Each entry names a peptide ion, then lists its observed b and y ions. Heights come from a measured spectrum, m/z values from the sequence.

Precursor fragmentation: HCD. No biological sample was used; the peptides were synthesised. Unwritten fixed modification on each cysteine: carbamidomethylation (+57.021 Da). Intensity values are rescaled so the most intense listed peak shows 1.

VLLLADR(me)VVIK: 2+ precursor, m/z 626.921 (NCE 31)
213.160[1.00] "b2"
1040.683[0.92] "y9"
927.599[0.83] "y8"
520.845[0.75] "y9^2+"
993.646[0.74] "b9"
814.515[0.67] "y7"
326.244[0.54] "b3"
1106.730[0.52] "b10"
260.197[0.47] "y2"
147.113[0.46] "y1"
577.387[0.36] "y10^2+"
894.577[0.36] "b8"
628.450[0.23] "y5"
743.477[0.18] "y6"
464.303[0.16] "y8^2+"
398.258[0.10] "b7^2+"
447.792[0.10] "b8^2+"
795.509[0.10] "b7"
359.265[0.07] "y3"
497.326[0.04] "b9^2+"
439.328[0.03] "b4"
458.334[0.03] "y4"
625.392[0.03] "b6"
407.761[0.02] "y7^2+"
553.868[0.02] "b10^2+"

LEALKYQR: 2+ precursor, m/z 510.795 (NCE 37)
778.457[1.00] "y6"
594.336[0.85] "y4"
243.134[0.77] "b2"
466.241[0.68] "y3"
707.420[0.46] "y5"
314.171[0.38] "b3"
907.500[0.34] "y7"
175.119[0.24] "y1"
389.732[0.21] "y6^2+"
454.253[0.16] "y7^2+"
297.672[0.15] "y4^2+"
303.178[0.12] "y2"
354.214[0.11] "y5^2+"
718.413[0.02] "b6"
427.255[0.01] "b4"

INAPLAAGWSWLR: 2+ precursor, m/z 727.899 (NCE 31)
1156.626[1.00] "y10"
228.134[0.84] "b2"
946.489[0.73] "y8"
578.817[0.66] "y10^2+"
875.452[0.63] "y7"
804.415[0.60] "y6"
299.171[0.34] "b3"
1059.573[0.26] "y9"
1227.663[0.24] "y11"
614.335[0.19] "y11^2+"
561.314[0.15] "y4"
747.394[0.14] "y5"
175.119[0.09] "y1"
580.345[0.06] "b6"
474.282[0.05] "y3"
1341.706[0.05] "y12"
288.203[0.04] "y2"
396.224[0.04] "b4"
509.308[0.04] "b5"
651.382[0.04] "b7"

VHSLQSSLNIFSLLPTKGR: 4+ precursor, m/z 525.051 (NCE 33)
558.336[1.00] "y5"
509.806[0.40] "y9^2+"
671.420[0.26] "y6"
871.536[0.25] "y8"
1018.604[0.22] "y9"
436.272[0.17] "y8^2+"
623.369[0.17] "y11^2+"
237.135[0.16] "b2"
279.672[0.14] "y5^2+"
565.309[0.14] "b5"
175.119[0.13] "y1"
784.504[0.13] "y7"
739.373[0.12] "b7"
966.500[0.12] "b9"
852.457[0.11] "b8"
566.348[0.10] "y10^2+"
461.283[0.09] "y4"
652.341[0.09] "b6"
324.167[0.08] "b3"
336.214[0.08] "y6^2+"
437.251[0.07] "b4"
283.158[0.06] "b5^2+"
232.140[0.03] "y2"
392.756[0.02] "y7^2+"
426.732[0.02] "b8^2+"
540.296[0.02] "b10^2+"
679.911[0.02] "y12^2+"
360.235[0.01] "y3"

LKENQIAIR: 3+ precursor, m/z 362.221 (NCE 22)
359.240[1.00] "y3"
472.324[0.21] "y4"
613.330[0.20] "b5"
486.285[0.15] "y8^2+"
288.203[0.14] "y2"
307.169[0.09] "b5^2+"
175.119[0.08] "y1"
180.124[0.03] "y3^2+"
242.186[0.03] "b2"
485.272[0.03] "b4"
236.666[0.02] "y4^2+"
243.140[0.02] "b4^2+"
363.711[0.01] "b6^2+"
726.414[0.01] "b6"

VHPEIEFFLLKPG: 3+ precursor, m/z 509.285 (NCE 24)
705.357[1.00] "b6"
527.355[0.95] "y5"
852.425[0.94] "b7"
414.271[0.80] "y4"
173.092[0.53] "y2"
674.424[0.53] "y6"
999.493[0.41] "b8"
301.187[0.32] "y3"
337.715[0.32] "y6^2+"
576.314[0.28] "b5"
264.181[0.19] "y5^2+"
237.135[0.18] "b2"
411.250[0.18] "y7^2+"
426.716[0.15] "b7^2+"
821.492[0.15] "y7"
353.182[0.14] "b6^2+"
500.250[0.12] "b8^2+"
463.230[0.10] "b4"
1112.578[0.08] "b9"
1225.662[0.07] "b10"
556.792[0.06] "b9^2+"
645.361[0.04] "y11^2+"

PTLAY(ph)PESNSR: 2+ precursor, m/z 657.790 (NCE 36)
689.321[1.00] "y6"
1003.388[0.44] "y8"
199.108[0.27] "b2"
932.351[0.26] "y7"
1116.472[0.20] "y9"
463.226[0.19] "y4"
312.192[0.13] "b3"
1217.520[0.12] "y10"
175.119[0.09] "y1"
383.229[0.08] "b4"
345.164[0.07] "y6^2+"
262.151[0.05] "y2"
592.269[0.05] "y5"
376.194[0.04] "y3"
626.259[0.04] "b5"
558.740[0.03] "y9^2+"
466.679[0.02] "y7^2+"
502.198[0.02] "y8^2+"

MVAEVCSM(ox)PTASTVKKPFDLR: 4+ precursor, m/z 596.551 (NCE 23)
730.417[1.00] "y13^2+"
718.362[0.45] "y19^3+"
231.116[0.31] "b2"
651.669[0.21] "y17^3+"
288.203[0.19] "y2"
618.646[0.18] "y16^3+"
847.451[0.18] "y15^2+"
927.466[0.16] "y16^2+"
487.280[0.15] "y13^3+"
631.367[0.09] "y11^2+"
302.153[0.07] "b3"
431.196[0.07] "b4"
751.385[0.07] "y20^3+"
977.000[0.07] "y17^2+"
530.264[0.06] "b5"
595.848[0.05] "y10^2+"
647.351[0.05] "y5"
803.935[0.05] "y14^2+"
565.303[0.04] "y15^3+"
681.891[0.04] "y12^2+"
690.295[0.04] "b6"
694.683[0.04] "y18^3+"
777.327[0.04] "b7"
536.292[0.03] "y14^3+"
924.362[0.02] "b8"
324.179[0.01] "y5^2+"
775.446[0.01] "y6"
903.541[0.01] "y7"